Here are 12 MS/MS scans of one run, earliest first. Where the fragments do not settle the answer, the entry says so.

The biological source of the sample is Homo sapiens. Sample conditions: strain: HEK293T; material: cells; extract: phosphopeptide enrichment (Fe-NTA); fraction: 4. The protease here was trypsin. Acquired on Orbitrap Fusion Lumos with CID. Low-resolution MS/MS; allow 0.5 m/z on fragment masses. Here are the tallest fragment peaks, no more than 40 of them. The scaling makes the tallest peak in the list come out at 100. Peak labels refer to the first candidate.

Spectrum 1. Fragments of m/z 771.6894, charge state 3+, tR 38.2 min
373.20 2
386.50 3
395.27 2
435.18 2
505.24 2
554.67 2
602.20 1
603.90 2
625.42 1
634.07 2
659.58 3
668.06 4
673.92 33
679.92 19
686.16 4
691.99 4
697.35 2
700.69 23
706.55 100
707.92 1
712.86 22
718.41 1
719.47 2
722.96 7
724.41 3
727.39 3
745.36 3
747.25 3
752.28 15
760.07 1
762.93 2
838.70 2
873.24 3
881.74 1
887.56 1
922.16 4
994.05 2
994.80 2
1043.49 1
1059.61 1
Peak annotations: 673.92: y11-H3PO4++ | 679.92: b12+++ | 722.96: y11++ | 922.16: b11-H3PO4++ | 386.50: b3-H3PO4++ | 745.36: b9-H3PO4++ | 659.58: b7++ | 373.20: y3
Best candidate: [TMT6plex]-S[Phospho]K[TMT6plex]DAS[Phospho]PINRWS[Phospho]PTR, probability 0.75; something else, probability 0.25

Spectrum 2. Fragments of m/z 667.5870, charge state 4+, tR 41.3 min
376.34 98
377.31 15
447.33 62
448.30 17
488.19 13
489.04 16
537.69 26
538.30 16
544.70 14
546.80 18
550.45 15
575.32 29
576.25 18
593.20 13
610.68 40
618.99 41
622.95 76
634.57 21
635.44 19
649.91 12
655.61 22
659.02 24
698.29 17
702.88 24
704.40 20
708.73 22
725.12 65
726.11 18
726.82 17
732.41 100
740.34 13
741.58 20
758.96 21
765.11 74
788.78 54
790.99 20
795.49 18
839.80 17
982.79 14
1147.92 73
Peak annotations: 376.34: y1 | 725.12: b11++ | 447.33: y2 | 788.78: y12++ or b12++ | 575.32: y3 | 704.40: y4 | 839.80: b13++ | 448.30: y2 isotope | 377.31: y1 isotope | 982.79: b16++
Best candidate: [TMT6plex]-VAQNS[Phospho]PSVENIQTSQAEQAK[TMT6plex], probability 0.80; [TMT6plex]-VAQNSPS[Phospho]VENIQTSQAEQAK[TMT6plex], probability 0.05
The site of the modification is ambiguous.

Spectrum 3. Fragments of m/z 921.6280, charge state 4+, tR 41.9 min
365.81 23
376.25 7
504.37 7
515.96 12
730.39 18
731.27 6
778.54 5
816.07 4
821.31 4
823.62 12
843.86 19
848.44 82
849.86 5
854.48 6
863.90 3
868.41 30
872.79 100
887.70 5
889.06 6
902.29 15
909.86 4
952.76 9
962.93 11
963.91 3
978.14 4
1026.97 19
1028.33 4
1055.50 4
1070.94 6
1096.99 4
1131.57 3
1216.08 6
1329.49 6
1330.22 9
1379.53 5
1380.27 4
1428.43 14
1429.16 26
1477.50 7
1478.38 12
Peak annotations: 365.81: y4++ | 1026.97: b12++ | 730.39: y4 | 1428.43: b19-H3PO4++ | 515.96: b4++ | 962.93: b11++ | 504.37: y2 | 376.25: y1 | 1216.08: b16-H3PO4++ | 1329.49: b17++ | 731.27: y4 isotope | 849.86: b10-H3PO4++ | 978.14: b12-H3PO4++ | 1096.99: b14-H3PO4++ | 1055.50: b13++
Best candidate: [TMT6plex]-WK[TMT6plex]QEPS[Phospho]EDEQEQGT[Phospho]S[Phospho]AES[Phospho]EPEQK[TMT6plex], probability 0.85; something else, probability 0.15
PTMs: a TMT 6/10/11-plex tag on the N-terminus, a TMT 6/10/11-plex tag on K2, phosphorylation on S6, phosphorylation on T14, phosphorylation on S15, phosphorylation on S18 and a TMT 6/10/11-plex tag on K23
Error: -5.0 ppm
Cleavages seen: 8 of 22

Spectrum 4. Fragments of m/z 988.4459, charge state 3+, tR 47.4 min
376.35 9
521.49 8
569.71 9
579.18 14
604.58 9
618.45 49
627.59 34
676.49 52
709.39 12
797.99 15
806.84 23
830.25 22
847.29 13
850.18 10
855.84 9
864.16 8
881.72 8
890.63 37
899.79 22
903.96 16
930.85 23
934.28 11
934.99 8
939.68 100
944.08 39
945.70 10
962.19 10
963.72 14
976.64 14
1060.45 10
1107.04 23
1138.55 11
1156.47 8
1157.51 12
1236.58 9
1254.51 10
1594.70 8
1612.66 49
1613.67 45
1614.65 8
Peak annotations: no assignments
Best candidate: no peptide assigned

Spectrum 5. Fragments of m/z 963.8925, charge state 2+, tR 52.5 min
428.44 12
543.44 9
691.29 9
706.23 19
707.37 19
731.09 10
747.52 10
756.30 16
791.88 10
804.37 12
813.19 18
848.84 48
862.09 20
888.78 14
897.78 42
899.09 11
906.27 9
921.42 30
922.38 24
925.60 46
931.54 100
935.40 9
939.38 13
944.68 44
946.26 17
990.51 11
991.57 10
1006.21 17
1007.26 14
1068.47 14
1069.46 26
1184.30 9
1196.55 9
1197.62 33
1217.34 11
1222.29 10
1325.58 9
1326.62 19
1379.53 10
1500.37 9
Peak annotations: 921.42: b6 | 706.23: b4 | 1006.21: y8 | 1068.47: b7 | 1007.26: y8 isotope | 731.09: y6 | 1500.37: y13-H3PO4 | 1325.58: b9 | 1196.55: b8
Best candidate: [TMT6plex]-VVDYSQFQES[Phospho]DDAD, probability 0.90
PTMs: a TMT 6/10/11-plex tag on the N-terminus and phosphorylation on S10
Error: -3.4 ppm
Cleavages seen: 5 of 13

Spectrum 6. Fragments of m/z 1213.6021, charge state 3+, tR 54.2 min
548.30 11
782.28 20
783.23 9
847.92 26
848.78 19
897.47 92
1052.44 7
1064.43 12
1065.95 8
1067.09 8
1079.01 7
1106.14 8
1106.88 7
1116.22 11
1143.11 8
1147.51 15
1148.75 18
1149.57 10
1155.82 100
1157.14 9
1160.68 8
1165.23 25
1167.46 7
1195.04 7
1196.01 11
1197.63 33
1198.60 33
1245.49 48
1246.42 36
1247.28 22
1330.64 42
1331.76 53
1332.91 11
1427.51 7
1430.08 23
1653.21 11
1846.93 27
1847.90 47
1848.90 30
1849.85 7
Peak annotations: 1331.76: y24++ | 1245.49: y11 | 1246.42: y11 isotope | 847.92: y16-H3PO4++ | 782.28: b5 | 1148.75: y10 | 1147.51: y11-H3PO4 | 1149.57: y10 isotope | 783.23: b5 isotope | 1106.14: y21-H3PO4++ | 1106.88: y20++
Best candidate: [TMT6plex]-APQQQPPPQQPPPPQPPPQQPPPPPSYS[Phospho]PAR isolated at M+1, probability 0.35; [TMT6plex]-APQQQPPPQQPPPPQPPPQ[Deamidated]QPPPPPSY[Phospho]SPAR, probability 0.10; [TMT6plex]-APQQQPPPQQPPPPQPPPQQ[Deamidated]PPPPPSY[Phospho]SPAR, probability 0.10; [TMT6plex]-APQQQPPPQQPPPPQPPPQQPPPPPS[Phospho]YSPAR isolated at M+1, probability 0.05; something else, probability 0.40

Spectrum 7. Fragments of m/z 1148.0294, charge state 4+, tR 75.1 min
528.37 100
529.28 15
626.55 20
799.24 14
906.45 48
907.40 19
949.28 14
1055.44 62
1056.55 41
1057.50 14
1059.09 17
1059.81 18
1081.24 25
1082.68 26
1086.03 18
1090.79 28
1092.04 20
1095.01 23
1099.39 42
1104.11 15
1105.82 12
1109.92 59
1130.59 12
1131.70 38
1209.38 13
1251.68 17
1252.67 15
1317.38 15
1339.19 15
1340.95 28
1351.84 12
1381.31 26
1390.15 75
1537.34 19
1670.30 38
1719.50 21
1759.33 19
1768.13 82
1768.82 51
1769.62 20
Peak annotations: no assignments
Best candidate: no confident match

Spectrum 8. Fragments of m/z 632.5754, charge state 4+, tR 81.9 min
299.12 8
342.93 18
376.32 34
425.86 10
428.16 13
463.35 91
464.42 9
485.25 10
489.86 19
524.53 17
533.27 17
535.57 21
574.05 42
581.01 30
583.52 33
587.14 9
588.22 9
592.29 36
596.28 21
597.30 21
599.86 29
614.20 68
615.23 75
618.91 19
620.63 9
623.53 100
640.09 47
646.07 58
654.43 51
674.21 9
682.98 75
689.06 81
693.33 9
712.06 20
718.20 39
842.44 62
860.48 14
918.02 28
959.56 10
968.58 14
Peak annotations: 463.35: y2 | 654.43: b10++ | 592.29: y3 | 376.32: y1 | 581.01: b9-H2O++ | 918.02: b15++ | 489.86: b7++ | 533.27: b8++ | 860.48: b14++ | 968.58: b16++ | 425.86: b5++ | 959.56: b16-H2O++ | 693.33: y4 | 464.42: y2 isotope
Best candidate: [TMT6plex]-QLHLEGASLELS[Dehydrated]DDDTESK[TMT6plex], probability 0.55; [TMT6plex]-QLHLEGASLELSDD[Dehydrated]DTESK[TMT6plex], probability 0.10; [TMT6plex]-QLHLEGASLELSD[Dehydrated]DDTESK[TMT6plex], probability 0.10; [TMT6plex]-QLHLEGAS[Dehydrated]LELSDDDTESK[TMT6plex], probability 0.10; something else, probability 0.15
The site of the modification is ambiguous.

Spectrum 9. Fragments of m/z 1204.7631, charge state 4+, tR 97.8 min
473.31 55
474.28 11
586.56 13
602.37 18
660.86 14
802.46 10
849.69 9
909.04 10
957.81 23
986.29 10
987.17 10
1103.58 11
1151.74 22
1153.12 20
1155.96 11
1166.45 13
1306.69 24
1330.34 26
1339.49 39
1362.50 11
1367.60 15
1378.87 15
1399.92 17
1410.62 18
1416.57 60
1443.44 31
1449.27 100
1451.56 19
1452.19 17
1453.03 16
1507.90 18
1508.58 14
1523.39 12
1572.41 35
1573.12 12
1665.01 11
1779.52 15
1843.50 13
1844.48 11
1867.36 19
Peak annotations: 473.31: y2 | 1443.44: b20++ | 1410.62: y23-H2O++ | 1507.90: b21++ | 602.37: y3 | 1378.87: b19++ | 660.86: b8++ | 1843.50: b28++ | 1166.45: b16++ | 474.28: y2 isotope | 1665.01: b25++ | 802.46: y5
Best candidate: [TMT6plex]-SK[TMT6plex]PASDYLNFDS[Phospho]DS[Phospho]GQES[Phospho]EEEGAGEDLEEEASLEPK[TMT6plex], probability 0.15; [TMT6plex]-SK[TMT6plex]PAS[Phospho]DYLNFDS[Phospho]DSGQES[Phospho]EEEGAGEDLEEEASLEPK[TMT6plex], probability 0.05; [TMT6plex]-SK[TMT6plex]PAS[Phospho]DYLNFDS[Phospho]DS[Phospho]GQESEEEGAGEDLEEEASLEPK[TMT6plex], probability 0.05; [TMT6plex]-SK[TMT6plex]PAS[Phospho]DYLNFDSDS[Phospho]GQES[Phospho]EEEGAGEDLEEEASLEPK[TMT6plex], probability 0.05; something else, probability 0.70
The site of the modification is ambiguous.

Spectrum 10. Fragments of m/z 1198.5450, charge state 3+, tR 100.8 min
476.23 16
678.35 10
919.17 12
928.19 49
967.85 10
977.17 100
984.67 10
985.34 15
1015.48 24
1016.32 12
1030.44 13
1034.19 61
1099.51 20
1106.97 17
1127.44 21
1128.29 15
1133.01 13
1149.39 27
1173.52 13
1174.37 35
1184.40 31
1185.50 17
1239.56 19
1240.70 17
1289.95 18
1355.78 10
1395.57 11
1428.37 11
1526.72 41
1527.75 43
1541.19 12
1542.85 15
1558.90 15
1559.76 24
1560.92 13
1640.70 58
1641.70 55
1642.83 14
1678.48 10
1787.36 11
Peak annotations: 977.17: y15++ | 1034.19: y16++ | 1640.70: b12 | 1641.70: b12 isotope | 928.19: y14++ or y15-H3PO4++ | 1527.75: b11 isotope | 1526.72: b11 | 1184.40: b20-H3PO4++ or b9-H3PO4 | 1015.48: y6 | 1099.51: y17++ | 1239.56: y8-NH3 | 1289.95: b21++ | 1106.97: y18-H3PO4++ | 476.23: b2 | 1542.85: b25-H2O++ or b12-H3PO4 | 985.34: b7-NH3 or y16-H3PO4++ | 1558.90: y12-H3PO4 or y25++ | 1030.44: y7-H3PO4 | 1016.32: y6 isotope | 1395.57: b10 | 1428.37: b23-H2O++ | 1355.78: y9 | 967.85: y15-H2O++ | 678.35: y9++
Best candidate: [TMT6plex]-FVPAENDS[Phospho]ILMNPAQDGEVQLS[Phospho]QNDDK[TMT6plex] isolated at M+1, probability 0.85; something else, probability 0.15
PTMs: a TMT 6/10/11-plex tag on the N-terminus, phosphorylation on S8, phosphorylation on S22 and a TMT 6/10/11-plex tag on K27
Cleavages seen: 6 of 26

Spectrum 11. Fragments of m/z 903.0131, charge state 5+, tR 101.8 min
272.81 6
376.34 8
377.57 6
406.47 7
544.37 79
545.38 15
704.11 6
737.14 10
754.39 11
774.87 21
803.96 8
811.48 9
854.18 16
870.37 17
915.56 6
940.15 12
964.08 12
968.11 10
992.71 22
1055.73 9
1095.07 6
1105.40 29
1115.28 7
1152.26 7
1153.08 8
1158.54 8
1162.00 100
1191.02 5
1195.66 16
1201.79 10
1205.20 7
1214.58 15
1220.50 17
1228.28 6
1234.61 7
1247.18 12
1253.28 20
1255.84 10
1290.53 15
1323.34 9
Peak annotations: 1162.00: b18++ | 544.37: y3 | 1105.40: b17++ | 545.38: y3 isotope | 754.39: y5 | 1255.84: b20++ | 811.48: y6 | 1055.73: b16++ | 376.34: y1 | 1205.20: b19++ | 1152.26: y21-H3PO4++ | 406.47: y6++ | 272.81: y3++ | 1095.07: y19++
Best candidate: [TMT6plex]-YDVDLSLTTQDTEHDM[Oxidation]VISTS[Phospho]PSGGS[Phospho]EADIEGPLPAK[TMT6plex] isolated at M+1, probability 0.15; [TMT6plex]-YDVDLSLTTQDTEHDM[Oxidation]VISTS[Phospho]PS[Phospho]GGSEADIEGPLPAK[TMT6plex] isolated at M+1, probability 0.15; [TMT6plex]-YDVDLS[Phospho]LTTQDTEHDM[Oxidation]VISTS[Phospho]PSGGSEADIEGPLPAK[TMT6plex] isolated at M+1, probability 0.05; [TMT6plex]-Y[Phospho]DVDLSLTTQDTEHDM[Oxidation]VISTS[Phospho]PSGGSEADIEGPLPAK[TMT6plex] isolated at M+1, probability 0.05; something else, probability 0.60
The site of the modification is ambiguous.

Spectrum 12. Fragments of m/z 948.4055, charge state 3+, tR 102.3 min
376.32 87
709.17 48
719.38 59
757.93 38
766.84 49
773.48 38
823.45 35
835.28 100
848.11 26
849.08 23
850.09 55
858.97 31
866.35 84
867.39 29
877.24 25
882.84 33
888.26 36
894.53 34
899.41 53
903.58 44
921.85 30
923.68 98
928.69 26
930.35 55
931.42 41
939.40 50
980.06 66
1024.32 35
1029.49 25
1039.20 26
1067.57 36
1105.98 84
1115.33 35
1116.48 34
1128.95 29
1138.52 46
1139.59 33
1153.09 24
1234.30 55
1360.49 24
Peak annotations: 376.32: y1 | 866.35: y5 | 980.06: b14-H2O++ | 719.38: y4 | 1234.30: b18++ | 709.17: b10++ | 773.48: b11++ | 823.45: b5 | 1115.33: b7 | 867.39: y5 isotope | 848.11: b12-H2O++ | 1029.49: y6
Best candidate: [TMT6plex]-EMFDAEYDEGES[Phospho]TYFDDLK[TMT6plex] isolated at M+1, probability 0.50; [TMT6plex]-EMFDAEYDEGEST[Phospho]YFDDLK[TMT6plex] isolated at M+1, probability 0.35; something else, probability 0.15
The site of the modification is ambiguous.